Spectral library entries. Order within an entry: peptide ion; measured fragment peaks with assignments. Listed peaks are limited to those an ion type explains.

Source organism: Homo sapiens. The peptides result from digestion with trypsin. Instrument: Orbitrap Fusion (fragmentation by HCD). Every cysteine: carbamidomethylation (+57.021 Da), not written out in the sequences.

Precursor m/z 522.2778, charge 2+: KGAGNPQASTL
132.101 28% [y1]
215.138 19% [y2-H2O]
233.149 59% [y2]
327.171 50% [b7²⁺]
411.198 46% [b5-NH3]
428.227 68% [b5]
653.338 100% [b7]
707.346 19% [b8-NH3]
724.379 53% [b8]
793.384 36% [b9-H2O]
811.409 56% [b9]
912.469 23% [b10]
Confidence: almost certain, 99%